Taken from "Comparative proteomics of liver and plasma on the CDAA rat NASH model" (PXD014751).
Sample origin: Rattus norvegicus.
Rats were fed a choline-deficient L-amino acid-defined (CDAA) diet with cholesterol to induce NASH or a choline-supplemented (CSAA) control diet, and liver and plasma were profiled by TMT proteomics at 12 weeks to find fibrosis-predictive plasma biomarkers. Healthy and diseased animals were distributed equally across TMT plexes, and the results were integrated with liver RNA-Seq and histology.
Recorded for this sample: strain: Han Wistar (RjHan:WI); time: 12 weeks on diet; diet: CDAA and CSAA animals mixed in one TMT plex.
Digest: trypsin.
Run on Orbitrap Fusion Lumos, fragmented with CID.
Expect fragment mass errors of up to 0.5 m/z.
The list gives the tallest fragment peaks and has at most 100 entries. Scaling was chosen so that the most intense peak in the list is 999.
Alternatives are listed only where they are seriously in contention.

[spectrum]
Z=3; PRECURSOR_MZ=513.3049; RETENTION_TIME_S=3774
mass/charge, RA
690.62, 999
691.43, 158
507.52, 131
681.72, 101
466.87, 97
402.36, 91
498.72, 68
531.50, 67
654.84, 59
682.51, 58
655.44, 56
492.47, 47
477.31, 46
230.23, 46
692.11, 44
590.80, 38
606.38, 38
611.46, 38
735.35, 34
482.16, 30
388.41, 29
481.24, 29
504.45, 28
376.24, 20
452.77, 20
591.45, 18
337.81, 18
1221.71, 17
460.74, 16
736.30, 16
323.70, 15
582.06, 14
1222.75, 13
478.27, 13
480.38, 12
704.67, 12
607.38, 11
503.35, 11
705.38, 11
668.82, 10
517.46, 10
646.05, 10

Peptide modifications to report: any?
Yes. Reportable: a TMT 6/10/11-plex tag on the N-terminus, a TMT 6/10/11-plex tag on K2 and a TMT 6/10/11-plex tag on K7.

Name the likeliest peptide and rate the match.
1. [+229.1629]-SK[+229.1629]EEETK[+229.1629], 99%

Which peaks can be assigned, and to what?
  376.24 y1+
  402.36 b3++
  466.87 b4++
  477.31 y2+
  478.27 y2+ M+1
  507.52 precursor-H2O+++
  531.50 b5++
  606.38 y3+
  607.38 y3+ M+1
  611.46 y6++
  735.35 y4+
  736.30 y4+ M+1
  1221.71 y6+
  1222.75 y6+ M+1

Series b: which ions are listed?
b3, b4 and b5.

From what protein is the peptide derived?
Large ribosomal subunit protein eL19 (Rpl19, P84100), residues 189 to 195 (other genes whose proteins hold it: 1).

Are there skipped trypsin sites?
1 left uncut: after K2.